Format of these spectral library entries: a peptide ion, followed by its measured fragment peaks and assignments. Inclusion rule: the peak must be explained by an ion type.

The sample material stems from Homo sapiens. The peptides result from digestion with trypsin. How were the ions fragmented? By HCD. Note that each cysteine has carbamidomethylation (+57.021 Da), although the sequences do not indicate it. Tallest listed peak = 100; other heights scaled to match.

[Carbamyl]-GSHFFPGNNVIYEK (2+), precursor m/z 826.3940
<pre>
120.080 6 [imm. F]
129.102 25 [y1-H2O]
130.086 18 [y1-NH3]
136.075 33 [imm. Y]
147.113 30 [y1]
214.117 4 [int(NV)]
258.144 18 [y2-H2O]
269.124 6 [int(PGN)]
276.154 8 [y2]
297.130 26 [a3]
307.114 18 [b3-H2O]
325.125 100 [b3]
383.167 10 [int(PGNN)]
439.217 22 [y3]
444.198 10 [b8^2]
472.193 57 [b4]
482.236 25 [int(PGNNV)]
501.217 8 [b9^2]
550.757 5 [b10^2]
552.300 14 [y4]
591.268 7 [a5]
619.264 30 [b5]
887.388 6 [b8]
1001.420 9 [b9]
1016.507 8 [y9-NH3]
1033.527 36 [y9]
1100.471 6 [b10]
1180.601 7 [y10]
1327.673 8 [y11]
</pre>
Conf.: high, 99%

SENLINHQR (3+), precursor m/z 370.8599
<pre>
102.055 9 [imm. E]
110.072 8 [imm. H]
175.119 24 [y1]
189.087 100 [a2]
199.072 4 [b2-H2O]
199.180 8 [int(LI-CO)]
200.139 64 [int(NL-CO)]
217.082 39 [b2]
220.622 11 [y3^2]
226.082 5 [int(EN-H2O)]
227.175 5 [int(LI)]
228.134 31 [int(NL)]
244.093 7 [int(EN)]
252.110 4 [int(NH)]
269.131 4 [y4-NH3^2]
277.644 19 [y4^2]
303.177 24 [y2]
325.673 8 [y5-NH3^2]
331.125 7 [b3]
334.186 21 [y5^2]
341.218 9 [int(NLI)]
357.177 5 [int(ENL)]
365.193 2 [int(INH)]
382.214 5 [y6-NH3^2]
390.727 23 [y6^2]
439.235 17 [y7-NH3^2]
440.237 31 [y3]
447.749 34 [y7^2]
503.264 16 [y8-H2O^2]
512.269 10 [y8^2]
537.252 12 [y4-NH3]
554.280 98 [y4]
650.338 9 [y5-NH3]
667.364 80 [y5]
780.446 6 [y6]
</pre>
Conf.: high, 99%

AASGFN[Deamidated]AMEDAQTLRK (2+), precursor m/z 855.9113
<pre>
115.087 17 [a2]
120.081 47 [imm. F]
143.082 21 [b2]
159.077 10 [int(AS)]
230.114 12 [b3]
261.091 7 [int(ME)]
263.103 8 [int(FN[Deamidated])]
269.125 23 [b4-H2O]
274.120 6 [int(SGF-H2O)]
287.136 8 [b4]
292.130 12 [int(SGF)]
303.216 6 [y2]
334.141 8 [int(FN[Deamidated]A)]
363.166 12 [int(ASGF)]
406.209 23 [a5]
407.157 13 [int(SGFN[Deamidated])]
416.300 10 [y3]
434.205 8 [b5]
517.346 15 [y4]
531.221 8 [b6-H2O]
581.798 17 [y10^2]
639.313 12 [y11^2]
639.814 13 [y11^2 isotope]
645.406 12 [y5]
712.847 9 [y12^2]
716.442 59 [y6]
831.469 30 [y7]
960.512 40 [y8]
1074.535 6 [y9-NH3]
1091.553 72 [y9]
1162.588 47 [y10]
1259.606 7 [y11-H2O]
1260.599 16 [y11-NH3]
1277.616 100 [y11]
1424.693 6 [y12]
1481.715 8 [y13]
1482.716 9 [y13 isotope]
1568.748 7 [y14]
</pre>
Conf.: high, 99%